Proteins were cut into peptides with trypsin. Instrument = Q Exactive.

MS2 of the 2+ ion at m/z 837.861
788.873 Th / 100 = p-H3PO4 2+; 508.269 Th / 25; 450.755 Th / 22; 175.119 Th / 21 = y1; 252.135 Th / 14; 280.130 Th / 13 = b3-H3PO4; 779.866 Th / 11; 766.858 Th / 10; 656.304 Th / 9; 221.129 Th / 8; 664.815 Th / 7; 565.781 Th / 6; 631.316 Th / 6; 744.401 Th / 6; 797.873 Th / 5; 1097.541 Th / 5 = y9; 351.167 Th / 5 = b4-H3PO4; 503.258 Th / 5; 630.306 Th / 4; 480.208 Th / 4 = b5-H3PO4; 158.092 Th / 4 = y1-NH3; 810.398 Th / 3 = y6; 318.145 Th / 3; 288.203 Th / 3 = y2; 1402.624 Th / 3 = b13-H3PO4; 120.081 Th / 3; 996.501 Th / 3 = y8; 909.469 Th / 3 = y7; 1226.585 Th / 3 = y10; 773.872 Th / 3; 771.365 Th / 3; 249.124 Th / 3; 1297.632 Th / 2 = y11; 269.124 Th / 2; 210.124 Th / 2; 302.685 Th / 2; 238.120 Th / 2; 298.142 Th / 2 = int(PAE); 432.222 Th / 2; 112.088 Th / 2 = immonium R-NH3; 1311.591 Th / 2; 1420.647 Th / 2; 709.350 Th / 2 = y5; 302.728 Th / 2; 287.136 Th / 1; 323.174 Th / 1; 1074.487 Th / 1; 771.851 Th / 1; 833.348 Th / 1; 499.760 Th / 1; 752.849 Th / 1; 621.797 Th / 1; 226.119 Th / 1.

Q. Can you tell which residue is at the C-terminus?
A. Arginine, written R.

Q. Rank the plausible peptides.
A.
1. [Acetyl]-AS[Phospho]PAETSVTYEELR (90%)
Likely co-fragmented peptide: TFS[Phospho]EDDRIQAQER, 2+, precursor 837.86. Ions: 249.124 -> b2 | 432.222 -> y3 | 503.258 -> y4 | 631.316 -> y5 | 744.401 -> y6